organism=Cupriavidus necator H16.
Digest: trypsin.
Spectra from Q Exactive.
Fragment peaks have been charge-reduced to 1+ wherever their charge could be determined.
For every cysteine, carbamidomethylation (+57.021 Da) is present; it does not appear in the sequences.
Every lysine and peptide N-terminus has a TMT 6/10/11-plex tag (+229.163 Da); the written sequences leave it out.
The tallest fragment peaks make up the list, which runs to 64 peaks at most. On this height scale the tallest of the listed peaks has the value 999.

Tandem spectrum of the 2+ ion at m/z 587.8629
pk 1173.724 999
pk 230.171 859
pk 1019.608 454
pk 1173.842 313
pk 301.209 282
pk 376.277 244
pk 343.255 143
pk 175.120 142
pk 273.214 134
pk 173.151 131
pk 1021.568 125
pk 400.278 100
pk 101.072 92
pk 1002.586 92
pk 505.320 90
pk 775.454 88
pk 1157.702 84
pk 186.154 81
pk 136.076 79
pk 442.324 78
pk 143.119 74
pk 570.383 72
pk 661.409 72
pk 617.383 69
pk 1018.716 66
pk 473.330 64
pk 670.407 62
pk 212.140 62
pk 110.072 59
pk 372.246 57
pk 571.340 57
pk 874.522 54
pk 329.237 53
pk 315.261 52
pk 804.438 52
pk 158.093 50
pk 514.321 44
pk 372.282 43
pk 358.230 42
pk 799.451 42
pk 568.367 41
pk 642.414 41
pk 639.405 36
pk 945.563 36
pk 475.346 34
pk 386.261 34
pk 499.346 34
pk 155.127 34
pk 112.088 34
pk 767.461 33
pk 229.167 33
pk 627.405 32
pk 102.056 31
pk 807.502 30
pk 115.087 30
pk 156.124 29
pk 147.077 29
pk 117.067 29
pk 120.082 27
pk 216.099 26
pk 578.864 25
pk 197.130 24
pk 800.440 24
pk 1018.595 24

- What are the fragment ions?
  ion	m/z
y1	376.28
y2	505.32
y4	661.41
y5	775.45
y6	874.52
b1	301.21
b2	400.28
b3	514.32
b4	571.34
b5	670.41
b6	799.45
a1	273.21
a2	372.28
a5	642.41
parent-18^2	578.86
imm. E	102.06
intact tag	230.17

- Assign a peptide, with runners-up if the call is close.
  - AVNGVEK [99%]

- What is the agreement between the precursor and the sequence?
  The calculated m/z comes out at 587.8634, for an error of -0.9 ppm.

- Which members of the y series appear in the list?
  y1, y2, y4, y5 and y6.

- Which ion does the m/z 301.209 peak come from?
  It is b1 at m/z 301.209: the first residue (A), charge 1+.